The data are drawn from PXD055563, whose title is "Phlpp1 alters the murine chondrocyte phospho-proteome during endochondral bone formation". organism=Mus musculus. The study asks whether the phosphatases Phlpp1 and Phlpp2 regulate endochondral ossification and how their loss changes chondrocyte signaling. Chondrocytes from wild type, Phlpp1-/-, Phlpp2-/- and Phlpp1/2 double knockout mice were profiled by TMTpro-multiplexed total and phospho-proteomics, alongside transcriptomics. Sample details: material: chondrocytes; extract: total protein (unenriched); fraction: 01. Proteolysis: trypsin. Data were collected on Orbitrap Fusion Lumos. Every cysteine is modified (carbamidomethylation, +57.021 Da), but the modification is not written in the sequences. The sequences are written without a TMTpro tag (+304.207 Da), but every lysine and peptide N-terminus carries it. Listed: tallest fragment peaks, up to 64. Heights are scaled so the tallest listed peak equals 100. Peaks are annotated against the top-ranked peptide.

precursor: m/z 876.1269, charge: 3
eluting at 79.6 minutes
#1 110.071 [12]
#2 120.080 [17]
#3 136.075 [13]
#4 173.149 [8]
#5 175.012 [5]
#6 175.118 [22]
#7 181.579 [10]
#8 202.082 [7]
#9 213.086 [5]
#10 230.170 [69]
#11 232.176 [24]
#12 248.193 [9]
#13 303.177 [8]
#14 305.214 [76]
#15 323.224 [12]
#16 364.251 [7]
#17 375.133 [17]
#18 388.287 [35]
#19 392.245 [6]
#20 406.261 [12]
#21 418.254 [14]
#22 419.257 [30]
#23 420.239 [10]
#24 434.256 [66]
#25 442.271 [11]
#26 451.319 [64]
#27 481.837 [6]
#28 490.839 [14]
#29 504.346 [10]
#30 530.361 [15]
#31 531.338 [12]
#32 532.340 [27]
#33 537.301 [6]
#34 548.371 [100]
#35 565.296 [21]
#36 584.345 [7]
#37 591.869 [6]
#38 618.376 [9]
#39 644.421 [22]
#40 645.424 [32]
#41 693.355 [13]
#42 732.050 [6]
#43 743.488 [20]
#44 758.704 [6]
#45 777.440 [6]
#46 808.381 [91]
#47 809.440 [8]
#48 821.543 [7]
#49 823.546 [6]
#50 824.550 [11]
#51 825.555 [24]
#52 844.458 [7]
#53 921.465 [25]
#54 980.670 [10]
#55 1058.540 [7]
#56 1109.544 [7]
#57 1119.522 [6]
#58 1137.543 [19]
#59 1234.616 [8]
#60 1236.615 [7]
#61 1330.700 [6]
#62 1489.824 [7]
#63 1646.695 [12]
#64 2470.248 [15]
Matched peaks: y1 +K 451.319 | y2 +P 548.371 | y3 +K 980.670 | y3^2+ 490.839 | y5^2+ +SD 591.869 | y7 +FC 1489.824 | b1 +E 434.256 | b2 +M 565.296 | b3 +Q 693.355 | b4 +D 808.381 | b5 +L 921.465 | b7 +SE 1137.543 | b11 1646.695 | y2-18 530.361 | y9-18^2+ 844.458 | b7-18 1119.522 | a1 406.261 | a2 537.301 | a7 1109.544 | int MQD 375.133 | imm. F 120.080 | whole tag 305.214
Proposed peptide: EMQDLSEFCSDKPK
Certainty: very high
Theoretical neutral mass: 2625.3600 Da
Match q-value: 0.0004
Species: Mus musculus
Measured neutral mass: 2625.359 Da